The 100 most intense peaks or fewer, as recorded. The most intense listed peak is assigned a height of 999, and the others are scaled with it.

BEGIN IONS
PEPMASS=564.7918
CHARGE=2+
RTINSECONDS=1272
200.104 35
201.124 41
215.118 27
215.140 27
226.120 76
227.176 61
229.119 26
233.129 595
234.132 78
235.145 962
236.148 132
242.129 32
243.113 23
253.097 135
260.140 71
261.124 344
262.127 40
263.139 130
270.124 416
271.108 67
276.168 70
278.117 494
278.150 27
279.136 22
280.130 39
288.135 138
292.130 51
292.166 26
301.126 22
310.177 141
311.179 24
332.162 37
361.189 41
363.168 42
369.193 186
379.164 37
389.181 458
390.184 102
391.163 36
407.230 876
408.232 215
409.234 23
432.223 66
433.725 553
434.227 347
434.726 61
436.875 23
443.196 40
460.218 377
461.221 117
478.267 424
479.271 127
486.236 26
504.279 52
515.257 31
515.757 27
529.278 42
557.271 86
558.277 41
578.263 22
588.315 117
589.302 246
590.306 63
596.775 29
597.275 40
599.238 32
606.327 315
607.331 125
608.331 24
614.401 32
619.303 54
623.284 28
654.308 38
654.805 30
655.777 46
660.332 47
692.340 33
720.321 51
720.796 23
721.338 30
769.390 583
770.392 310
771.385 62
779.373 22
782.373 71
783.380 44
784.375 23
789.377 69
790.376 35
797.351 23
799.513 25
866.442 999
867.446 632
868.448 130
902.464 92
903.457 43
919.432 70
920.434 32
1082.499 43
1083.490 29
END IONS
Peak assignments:
ion	m/z
y2 +YK	310.18
y3 +P	407.23
y4 +A	478.27
y5 +Q	606.33
y6 +Y	769.39
y7 +P	866.44
y7++	433.73
y8++ +Y	515.26
b2 +VY	263.14
y2-H2O	292.17
y5-NH3	589.30
a2	235.15
int. QA	200.10
int. YP-CO	233.13
int. YP	261.12
int. YQ	292.13
int. APY	332.16
int. YQA	363.17
int. PYQ	389.18
int. PYQA	460.22
int. PYQAP	557.27
int. YP-CO isotope	234.13
a2 isotope	236.15
int. YP isotope	262.13
y2 isotope	311.18
int. PYQ isotope	390.18
y3 isotope	408.23
y3 2nd isotope	409.23
y7++ isotope	434.23
y7++ 2nd isotope	434.73
int. PYQA isotope	461.22
y4 isotope	479.27
y8++ isotope	515.76
int. PYQAP isotope	558.28
y5-NH3 isotope	590.31
y5 isotope	607.33
y5 2nd isotope	608.33
y6 isotope	770.39
y7 isotope	867.45
y7 2nd isotope	868.45
Top hit: VYPYQAPYK
Match probability: 0.99
Alternative assignments: -
Modified residues: none; Chemical formula: C56H77N11O14; Calculated monoisotopic mass: 1127.5651 Da; Organism: Galleria mellonella; Measured neutral mass: 1127.569 Da; Residues whose order the peaks leave open: Y8-K9

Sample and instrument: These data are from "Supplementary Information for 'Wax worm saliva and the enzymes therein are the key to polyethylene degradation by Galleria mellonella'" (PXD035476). Source species: Galleria mellonella. The study asks whether wax worm (Galleria mellonella larva) saliva and its enzymes oxidize and depolymerize polyethylene. Saliva proteins were profiled by shotgun proteomics, and fractions from size exclusion and ion exchange chromatography were analysed to narrow down candidate oxidases. The sample: material: saliva; time: larva; medium: beeswax. Peptides were generated by digestion with trypsin. Instrument for these spectra: Q Exactive HF.